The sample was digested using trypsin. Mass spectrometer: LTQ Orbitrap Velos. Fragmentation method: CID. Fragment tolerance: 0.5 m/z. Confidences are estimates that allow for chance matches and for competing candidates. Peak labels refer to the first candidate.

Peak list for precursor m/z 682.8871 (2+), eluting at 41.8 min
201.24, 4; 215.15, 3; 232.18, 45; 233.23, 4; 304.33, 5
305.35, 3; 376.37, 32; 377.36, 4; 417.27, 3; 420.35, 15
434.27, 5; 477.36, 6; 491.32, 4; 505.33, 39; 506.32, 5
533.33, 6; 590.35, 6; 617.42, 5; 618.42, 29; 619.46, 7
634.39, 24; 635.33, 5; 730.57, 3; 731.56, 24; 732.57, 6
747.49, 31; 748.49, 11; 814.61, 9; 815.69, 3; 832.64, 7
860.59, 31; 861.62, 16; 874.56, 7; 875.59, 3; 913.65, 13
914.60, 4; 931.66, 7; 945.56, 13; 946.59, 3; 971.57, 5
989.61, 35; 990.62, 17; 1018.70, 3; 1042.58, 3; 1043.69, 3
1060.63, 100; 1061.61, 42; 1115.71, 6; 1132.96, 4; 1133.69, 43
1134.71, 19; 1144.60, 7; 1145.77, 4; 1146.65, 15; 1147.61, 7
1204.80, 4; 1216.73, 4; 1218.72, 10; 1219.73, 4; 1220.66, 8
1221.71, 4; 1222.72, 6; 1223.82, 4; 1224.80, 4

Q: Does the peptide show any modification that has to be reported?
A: Yes, the peptide is modified: an iTRAQ 8-plex tag on the N-terminus.

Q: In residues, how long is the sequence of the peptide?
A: It has 10 residues.

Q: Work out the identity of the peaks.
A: y2 +GR = 232.18 | y4 +SD = 434.27 | y5 +V = 533.33 | y6 +T = 634.39 | y7 +I = 747.49 | y8 +I = 860.59 | y9 +E = 989.61 | b1 +[iTRAQ8plex]-A = 376.37 | b2 +E = 505.33 | b3 +I = 618.42 | b4 +I = 731.56 | b5 +T = 832.64 | b6 +V = 931.66 | b7 +S = 1018.70 | b8 +D = 1133.69 | y2-17 = 215.15 | y4-17 = 417.27 | y6-17 = 617.42 | y9-18 = 971.57 | b5-18 = 814.61 | b6-18 = 913.65 | b8-18 = 1115.71 | a2 = 477.36 | b1 13C = 377.36 | b2 13C = 506.32 | b3 13C = 619.46 | y6 13C = 635.33 | b4 13C = 732.57 | y7 13C = 748.49 | b5-18 13C = 815.69 | y8 13C = 861.62 | b6-18 13C = 914.60 | y9 13C = 990.62 | b8 13C = 1134.71

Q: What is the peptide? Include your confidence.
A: [iTRAQ8plex]-AEIITVSDGR (99%)